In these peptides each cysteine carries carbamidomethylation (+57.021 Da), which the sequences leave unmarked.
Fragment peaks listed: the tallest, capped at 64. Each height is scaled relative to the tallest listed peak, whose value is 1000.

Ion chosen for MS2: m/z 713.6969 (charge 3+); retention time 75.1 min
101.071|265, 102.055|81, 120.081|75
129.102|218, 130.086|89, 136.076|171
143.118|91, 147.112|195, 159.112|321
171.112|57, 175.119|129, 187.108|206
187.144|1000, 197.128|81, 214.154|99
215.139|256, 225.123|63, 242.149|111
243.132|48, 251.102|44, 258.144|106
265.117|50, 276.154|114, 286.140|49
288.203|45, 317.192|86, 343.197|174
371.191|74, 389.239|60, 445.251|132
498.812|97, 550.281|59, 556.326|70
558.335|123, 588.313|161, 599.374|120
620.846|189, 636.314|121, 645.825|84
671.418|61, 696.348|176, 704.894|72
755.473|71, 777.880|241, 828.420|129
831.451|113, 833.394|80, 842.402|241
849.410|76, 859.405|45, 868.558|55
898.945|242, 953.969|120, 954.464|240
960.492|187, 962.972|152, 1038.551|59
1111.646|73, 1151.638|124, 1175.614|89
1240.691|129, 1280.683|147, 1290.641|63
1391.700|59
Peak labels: 175.119 -> y1 +R; 317.192 -> y3 +AA; 445.251 -> y4 +Q; 558.335 -> y5 +L; 671.418 -> y6 +L; 831.451 -> y7 +C; 960.492 -> y8 +E; 1175.614 -> y10 +SK; 588.313 -> y10²⁺; 1290.641 -> y11 +D; 645.825 -> y11²⁺; 1391.700 -> y12 +T; 696.348 -> y12²⁺; 777.880 -> y13²⁺ +Y; 842.402 -> y14²⁺ +E; 898.945 -> y15²⁺ +L; 962.972 -> y16²⁺ +Q; 215.139 -> b2 +TI; 343.197 -> b3 +Q; 833.394 -> y14-H2O²⁺; 953.969 -> y16-H2O²⁺; 954.464 -> y16-NH3²⁺; 197.128 -> b2-H2O; 187.144 -> a2; 214.154 -> internal IQ-CO; 225.123 -> internal LE-H2O; 242.149 -> internal IQ; 243.132 -> internal LE; 258.144 -> internal KE; 265.117 -> internal YT; 371.191 -> internal QLE; 101.071 -> Q immonium; 102.055 -> E immonium; 136.076 -> Y immonium
Possible identities:
1) TIQLEYTDSKECLLQAAR	firm, 99%
Mods: only the fixed ones
Chemical formula: C91H151N25O32S
Monoisotopic mass: 2138.0678 Da
Precursor mass error: +0.5 ppm
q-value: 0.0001
Protein match: PCI domain-containing protein (AXG93_4170s1120, A0A176VMY3)
Taxon: Marchantia polymorpha
Precursor neutral mass: 2138.069 Da
Order not shown by the fragments: T1-I2, S9-K10

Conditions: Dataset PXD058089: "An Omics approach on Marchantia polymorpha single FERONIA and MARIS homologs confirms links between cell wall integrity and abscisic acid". Material from Marchantia polymorpha was analysed. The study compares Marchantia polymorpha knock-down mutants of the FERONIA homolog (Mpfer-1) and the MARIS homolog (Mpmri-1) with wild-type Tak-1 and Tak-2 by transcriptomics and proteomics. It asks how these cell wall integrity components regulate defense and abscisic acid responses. Sample details: run type: fraction series; material: thallus with rhizoids; pooled conditions: Tak-1, Tak-2, Mpfer-1, Mpmri-1; extract: strong cation exchange fractionation; fraction: SCX fraction 7. Digestion of the proteins employed trypsin. The peptide ions were fragmented by HCD; the mass spectrometer was Q Exactive Plus.